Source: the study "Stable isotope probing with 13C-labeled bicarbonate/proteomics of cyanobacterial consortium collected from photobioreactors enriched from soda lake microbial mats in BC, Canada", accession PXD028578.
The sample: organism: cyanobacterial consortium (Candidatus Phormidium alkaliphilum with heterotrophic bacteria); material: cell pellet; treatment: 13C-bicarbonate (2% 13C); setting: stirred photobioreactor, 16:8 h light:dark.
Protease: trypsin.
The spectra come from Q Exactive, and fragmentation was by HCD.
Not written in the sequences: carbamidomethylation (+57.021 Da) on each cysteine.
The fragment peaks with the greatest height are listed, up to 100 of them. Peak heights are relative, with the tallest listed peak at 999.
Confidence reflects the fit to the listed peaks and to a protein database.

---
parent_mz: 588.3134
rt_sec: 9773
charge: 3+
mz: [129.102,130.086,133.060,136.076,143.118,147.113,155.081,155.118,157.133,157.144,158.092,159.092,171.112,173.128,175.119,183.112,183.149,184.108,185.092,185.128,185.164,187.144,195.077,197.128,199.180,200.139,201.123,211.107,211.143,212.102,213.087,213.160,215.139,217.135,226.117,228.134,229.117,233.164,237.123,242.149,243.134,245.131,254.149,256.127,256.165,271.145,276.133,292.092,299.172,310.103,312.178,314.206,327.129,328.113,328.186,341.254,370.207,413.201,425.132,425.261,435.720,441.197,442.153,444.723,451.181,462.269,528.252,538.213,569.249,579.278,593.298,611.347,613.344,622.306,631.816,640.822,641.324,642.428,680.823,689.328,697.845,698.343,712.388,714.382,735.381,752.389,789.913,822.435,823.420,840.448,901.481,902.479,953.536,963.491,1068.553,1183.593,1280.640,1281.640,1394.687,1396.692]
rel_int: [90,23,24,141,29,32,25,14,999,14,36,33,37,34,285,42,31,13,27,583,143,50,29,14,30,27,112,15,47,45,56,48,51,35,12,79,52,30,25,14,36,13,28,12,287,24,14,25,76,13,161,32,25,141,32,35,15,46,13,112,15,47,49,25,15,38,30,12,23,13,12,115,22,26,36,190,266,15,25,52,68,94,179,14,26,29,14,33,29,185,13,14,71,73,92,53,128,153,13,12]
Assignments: 175.119 = y1, 312.178 = y2, 425.261 = y3, 611.347 = y4, 712.388 = y5, 840.448 = y6, 953.536 = y7, 1068.553 = y8, 1183.593 = y9, 1280.640 = y10, 640.822 = y10²⁺, 1394.687 = y11, 697.845 = y11²⁺, 789.913 = y13²⁺, 185.128 = b2, 256.165 = b3, 158.092 = y1-NH3, 822.435 = y6-H2O, 823.420 = y6-NH3, 631.816 = y10-H2O²⁺, 689.328 = y11-NH3²⁺, 157.133 = a2, 184.108 = NP-CO internal, 185.092 = PD-CO internal, 200.139 = IN-CO internal, 201.123 = DI-CO internal, 212.102 = NP internal, 213.087 = PD internal, 228.134 = IN internal, 229.117 = DI internal, 242.149 = IQ internal, 299.172 = AIN internal, 327.129 = NPD internal, 328.113 = PDD internal, 441.197 = PDDI internal, 159.092 = immonium W, 641.324 = y10²⁺ iso1, 698.343 = y11²⁺ iso1, 1281.640 = y10 iso1
Rank 1: ALAINPDDIQTWIHR
Estimated probability: 99%
Modified residues: none
Monoisotopic mass: 1761.9162 Da
Explained intensity: 72%
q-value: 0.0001
Order not shown by the fragments: A1-L2